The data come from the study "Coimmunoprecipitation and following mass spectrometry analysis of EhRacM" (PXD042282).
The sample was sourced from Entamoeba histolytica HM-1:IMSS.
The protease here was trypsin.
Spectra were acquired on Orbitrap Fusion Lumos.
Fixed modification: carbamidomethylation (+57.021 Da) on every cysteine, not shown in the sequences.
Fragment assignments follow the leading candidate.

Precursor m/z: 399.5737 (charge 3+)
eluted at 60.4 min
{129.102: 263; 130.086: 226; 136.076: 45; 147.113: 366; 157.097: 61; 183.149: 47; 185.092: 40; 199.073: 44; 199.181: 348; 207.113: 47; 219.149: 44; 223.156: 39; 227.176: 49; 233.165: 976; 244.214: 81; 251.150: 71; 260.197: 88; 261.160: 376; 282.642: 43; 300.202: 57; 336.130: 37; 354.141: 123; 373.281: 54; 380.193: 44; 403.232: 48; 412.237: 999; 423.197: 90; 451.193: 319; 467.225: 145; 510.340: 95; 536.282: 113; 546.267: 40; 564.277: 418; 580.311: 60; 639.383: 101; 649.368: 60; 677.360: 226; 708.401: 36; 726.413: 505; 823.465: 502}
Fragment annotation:
y1 +K	147.113
y2 +I	260.197
y3 +I	373.281
y4 +H	510.340
y5 +E	639.383
y6 +S	726.413
y7 +P	823.465
y7 2+	412.237
b2 +FL	261.160
y1-H2O	129.102
y1-NH3	130.086
y6-H2O	708.401
y7-H2O 2+	403.232
a2	233.165
int(PS-CO)	157.097
int(PS)	185.092
int(LI-CO)	199.181
int(HI-CO)	223.156
int(LI)	227.176
int(HI)	251.150
int(SEH-H2O)	336.130
int(SEH)	354.141
int(EHI)	380.193
int(PSEH)	451.193
int(SEHI)	467.225
int(PSEHI)	564.277
int(PSEHII)	677.360
Rank 1: FLIPSEHIIK - confident
Modifications: none
Calculated mass: 1195.6965 Da
Mass error: +2.3 ppm
Species: Entamoeba histolytica
Observed mass: 1195.699 Da
Residues whose order the peaks leave open: F1-L2